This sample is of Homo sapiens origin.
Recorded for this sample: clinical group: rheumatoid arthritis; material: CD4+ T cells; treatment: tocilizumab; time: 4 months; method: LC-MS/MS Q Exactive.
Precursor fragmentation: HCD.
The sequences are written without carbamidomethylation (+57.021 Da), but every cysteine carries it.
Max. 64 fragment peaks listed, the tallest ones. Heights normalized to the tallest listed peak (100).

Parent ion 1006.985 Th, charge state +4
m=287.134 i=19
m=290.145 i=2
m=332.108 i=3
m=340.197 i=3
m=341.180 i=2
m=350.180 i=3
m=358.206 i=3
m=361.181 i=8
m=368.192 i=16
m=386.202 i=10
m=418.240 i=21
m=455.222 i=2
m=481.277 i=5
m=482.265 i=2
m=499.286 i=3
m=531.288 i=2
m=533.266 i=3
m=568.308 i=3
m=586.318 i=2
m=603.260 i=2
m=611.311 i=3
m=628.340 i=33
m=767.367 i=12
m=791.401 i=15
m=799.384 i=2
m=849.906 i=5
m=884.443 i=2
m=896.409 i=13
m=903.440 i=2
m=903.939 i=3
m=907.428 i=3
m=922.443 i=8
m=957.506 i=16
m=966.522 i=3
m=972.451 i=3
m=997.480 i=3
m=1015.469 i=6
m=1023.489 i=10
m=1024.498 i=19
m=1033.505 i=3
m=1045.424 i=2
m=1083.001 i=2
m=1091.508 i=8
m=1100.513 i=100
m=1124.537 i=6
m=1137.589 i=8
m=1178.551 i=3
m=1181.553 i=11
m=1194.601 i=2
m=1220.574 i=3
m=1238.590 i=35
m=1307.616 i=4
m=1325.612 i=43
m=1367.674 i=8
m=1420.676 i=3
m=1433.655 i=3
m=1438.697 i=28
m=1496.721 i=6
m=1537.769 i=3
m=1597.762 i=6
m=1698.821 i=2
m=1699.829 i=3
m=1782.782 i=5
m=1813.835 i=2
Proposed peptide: TTFN(+0.98)SIMKCDVDIRKDLYANTVLSGGTTMYPGIADR
Confidence in the match: 0.45
Not ruled out: TTFNSIMKCDVDIRKDLYAN(+0.98)TVLSGGTTMYPGIADR (0.30); TTFNSIMKCDVDIRKDLYANTVLSGGTTMYPGIADR picked at isotope +1 (0.15)
Observed mass: 4023.911 Da
Annotated peaks (top candidate):
y2: 290.145
y3: 361.181
y5: 531.288
y6: 628.340
y7: 791.401
y8: 922.443
y9: 1023.489
y10: 1124.537
y11: 1181.553
y12: 1238.590
y13: 1325.612
y14: 1438.697
y15: 1537.769
y6-17: 611.311
y12-18: 1220.574
y14-18: 1420.676
y18-18^2: 903.440
y18-17^2: 903.939
b8-17: 907.428
int. ANT: 287.134
int. ANTV: 386.202